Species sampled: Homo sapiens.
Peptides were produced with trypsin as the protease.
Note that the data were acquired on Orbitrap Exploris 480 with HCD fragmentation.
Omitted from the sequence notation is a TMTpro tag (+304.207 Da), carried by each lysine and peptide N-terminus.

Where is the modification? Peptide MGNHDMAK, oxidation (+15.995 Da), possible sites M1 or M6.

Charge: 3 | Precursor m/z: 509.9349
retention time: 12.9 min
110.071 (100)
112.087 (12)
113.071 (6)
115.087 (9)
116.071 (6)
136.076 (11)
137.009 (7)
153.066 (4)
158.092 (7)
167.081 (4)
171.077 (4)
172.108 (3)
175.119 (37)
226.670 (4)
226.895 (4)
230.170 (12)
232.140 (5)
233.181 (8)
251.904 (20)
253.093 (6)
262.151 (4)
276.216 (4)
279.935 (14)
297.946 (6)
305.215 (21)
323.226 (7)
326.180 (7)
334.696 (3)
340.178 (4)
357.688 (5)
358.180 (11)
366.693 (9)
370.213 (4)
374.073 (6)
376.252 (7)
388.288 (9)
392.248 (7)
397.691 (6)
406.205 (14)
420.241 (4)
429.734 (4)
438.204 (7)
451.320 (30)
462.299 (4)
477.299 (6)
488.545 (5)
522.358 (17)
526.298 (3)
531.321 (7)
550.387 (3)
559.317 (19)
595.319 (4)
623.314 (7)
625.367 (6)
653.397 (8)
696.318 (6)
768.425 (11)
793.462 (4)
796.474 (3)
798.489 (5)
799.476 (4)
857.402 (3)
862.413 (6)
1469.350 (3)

It is on M1, making the peptide M(ox)GNHDMAK. A modification at M1 accounts for b(3) at 623.314, y(3) at 653.397 and y(4) at 768.425, whereas one at M6 does not.

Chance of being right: 0.99
Interpreted peaks: {"y(1)": 451.320, "y(2)": 522.358, "y(3)": 653.397, "y(4)": 768.425, "b(3)": 623.314, "b(5)^2": 438.204, "b(3)-CH4SO": 559.317, "a(3)": 595.319, "immonium H": 110.071, "tag ion": 305.215}